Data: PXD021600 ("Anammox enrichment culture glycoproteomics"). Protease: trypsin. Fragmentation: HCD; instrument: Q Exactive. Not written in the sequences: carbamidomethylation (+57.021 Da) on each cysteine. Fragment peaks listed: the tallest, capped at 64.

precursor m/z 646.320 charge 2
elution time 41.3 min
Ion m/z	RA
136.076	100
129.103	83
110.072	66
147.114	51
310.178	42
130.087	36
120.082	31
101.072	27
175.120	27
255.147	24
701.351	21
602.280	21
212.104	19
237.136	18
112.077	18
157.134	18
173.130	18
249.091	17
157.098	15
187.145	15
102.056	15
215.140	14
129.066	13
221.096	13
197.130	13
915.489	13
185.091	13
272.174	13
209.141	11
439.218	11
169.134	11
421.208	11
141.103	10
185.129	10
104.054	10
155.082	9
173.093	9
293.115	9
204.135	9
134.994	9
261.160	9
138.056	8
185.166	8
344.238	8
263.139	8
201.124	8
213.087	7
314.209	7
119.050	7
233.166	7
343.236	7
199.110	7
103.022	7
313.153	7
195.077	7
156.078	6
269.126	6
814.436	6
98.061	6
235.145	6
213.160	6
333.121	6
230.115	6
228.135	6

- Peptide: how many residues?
  10 residues in total.

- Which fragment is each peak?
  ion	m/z
y1	147.114
y2	310.178
y3	439.218
y4	602.280
y5	701.351
y6	814.436
y7	915.489
b2	249.091
y1-H2O	129.103
y1-NH3	130.087
y3-H2O	421.208
b2-CH4SO	185.091
b3-CH4SO	313.153
a2	221.096
internal TIV	314.209
Imm-Q	101.072
Imm-E	102.056
Imm-M	104.054
Imm-Y	136.076

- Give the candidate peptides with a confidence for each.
  M[Oxidation]TQTIVYEYK, near certain

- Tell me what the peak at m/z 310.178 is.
  m/z 310.178 represents y2, namely the last 2 residues (YK), charge 1+.

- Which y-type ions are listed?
  y1, y2, y3, y4, y5, y6 and y7.

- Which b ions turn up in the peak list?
  b2.

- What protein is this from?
  Nitrite oxidoreductase subunit B (narH, Q1PZD5, Kuenenia stuttgartiensis), residues 347 to 356.